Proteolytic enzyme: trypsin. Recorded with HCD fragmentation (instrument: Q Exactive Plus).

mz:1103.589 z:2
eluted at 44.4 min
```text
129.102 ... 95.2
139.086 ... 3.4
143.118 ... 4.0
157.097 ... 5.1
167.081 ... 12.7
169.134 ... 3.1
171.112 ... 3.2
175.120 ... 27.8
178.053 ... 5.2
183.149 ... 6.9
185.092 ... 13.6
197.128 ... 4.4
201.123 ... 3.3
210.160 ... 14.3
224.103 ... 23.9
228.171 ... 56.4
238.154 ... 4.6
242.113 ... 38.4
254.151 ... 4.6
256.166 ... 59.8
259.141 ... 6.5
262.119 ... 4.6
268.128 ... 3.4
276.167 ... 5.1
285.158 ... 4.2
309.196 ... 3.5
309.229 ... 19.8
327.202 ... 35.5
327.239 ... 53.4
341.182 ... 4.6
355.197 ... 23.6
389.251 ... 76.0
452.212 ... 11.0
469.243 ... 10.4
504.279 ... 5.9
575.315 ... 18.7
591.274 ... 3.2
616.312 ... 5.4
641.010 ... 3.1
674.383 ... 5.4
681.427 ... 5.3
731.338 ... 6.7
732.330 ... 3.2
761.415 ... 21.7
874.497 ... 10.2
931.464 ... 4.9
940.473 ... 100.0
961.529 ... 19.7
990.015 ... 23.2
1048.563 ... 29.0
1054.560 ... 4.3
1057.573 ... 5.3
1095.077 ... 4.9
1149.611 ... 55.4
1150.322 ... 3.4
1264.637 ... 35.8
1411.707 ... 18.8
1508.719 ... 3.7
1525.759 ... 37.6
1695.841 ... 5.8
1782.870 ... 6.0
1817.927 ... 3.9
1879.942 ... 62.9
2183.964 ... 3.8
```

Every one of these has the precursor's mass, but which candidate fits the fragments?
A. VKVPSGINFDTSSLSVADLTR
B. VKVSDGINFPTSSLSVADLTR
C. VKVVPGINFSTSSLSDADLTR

A, VKVPSGINFDTSSLSVADLTR. Ion matches (b and y): 23 for A, 18 for B and 11 for C.

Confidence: 99%
Ions assigned: y1 = 175.120 | y2 = 276.167 | y3 = 389.251 | y4 = 504.279 | y5 = 575.315 | y6 = 674.383 | y7 = 761.415 | y8 = 874.497 | y9 = 961.529 | y10 = 1048.563 | y11 = 1149.611 | y12 = 1264.637 | y13 = 1411.707 | y14 = 1525.759 | y16 = 1695.841 | y18 = 1879.942 | y18++ = 940.473 | y19++ = 990.015 | b2 = 228.171 | b3 = 327.239 | b7 = 681.427 | b10 = 1057.573 | b18 = 1817.927 | y2-NH3 = 259.141 | y14-NH3 = 1508.719 | y18-H2O++ = 931.464 | b2-H2O = 210.160 | b3-H2O = 309.229 | p-NH3++ = 1095.077 | internal GI-CO = 143.118 | internal PS-CO = 157.097 | internal PS-H2O = 167.081 | internal VP-CO = 169.134 | internal GI = 171.112 | internal PS = 185.092 | internal VP = 197.128 | internal SL = 201.123 | internal PSG-H2O = 224.103 | internal PSG = 242.113 | internal NF = 262.119 | internal GIN = 285.158 | internal VPSG = 341.182 | internal PSGI = 355.197 | internal PSGIN = 469.243 | internal PSGINF = 616.312